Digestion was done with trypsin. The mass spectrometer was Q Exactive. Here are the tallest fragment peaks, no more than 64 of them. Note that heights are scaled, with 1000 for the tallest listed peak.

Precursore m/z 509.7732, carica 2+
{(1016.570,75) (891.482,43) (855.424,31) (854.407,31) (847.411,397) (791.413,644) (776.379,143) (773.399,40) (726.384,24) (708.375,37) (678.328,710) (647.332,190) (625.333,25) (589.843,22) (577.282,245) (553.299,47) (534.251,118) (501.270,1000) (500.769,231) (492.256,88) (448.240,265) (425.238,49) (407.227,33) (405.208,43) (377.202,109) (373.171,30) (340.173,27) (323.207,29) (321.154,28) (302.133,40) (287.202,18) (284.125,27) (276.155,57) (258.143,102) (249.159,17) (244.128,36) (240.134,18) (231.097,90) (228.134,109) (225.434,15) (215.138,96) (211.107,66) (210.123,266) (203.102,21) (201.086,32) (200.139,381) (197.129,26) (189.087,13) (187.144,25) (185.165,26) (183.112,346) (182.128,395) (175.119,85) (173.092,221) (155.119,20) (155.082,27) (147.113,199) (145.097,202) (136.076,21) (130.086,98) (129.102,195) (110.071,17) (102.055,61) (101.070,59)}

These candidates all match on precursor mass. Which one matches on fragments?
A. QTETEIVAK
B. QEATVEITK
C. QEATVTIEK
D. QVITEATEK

D fits best.

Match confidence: near certain
Assigned peaks: 147.113 y1, 276.155 y2, 377.202 y3, 448.240 y4, 577.282 y5, 678.328 y6, 791.413 y7, 228.134 b2, 129.102 y1-18, 130.086 y1-17, 258.143 y2-18, 773.399 y7-18, 210.123 b2-18, 211.107 b2-17, 323.207 b3-18, 425.238 b4-17, 553.299 b5-18, 101.070 a1, 200.139 a2, 500.769 prec-18^2+, 187.144 internal IT-28, 197.129 internal IT-18, 201.086 internal EA, 203.102 internal TE-28, 215.138 internal IT, 231.097 internal TE, 284.125 internal TEA-18, 302.133 internal TEA, 102.055 imm E
Likely also present: TAAEIETER/2 at m/z 510.25, with 173.092 b2, 175.119 y1, 244.128 b3, 373.171 b4, 405.208 y3, 534.251 y4, 647.332 y5, 776.379 y6, 847.411 y7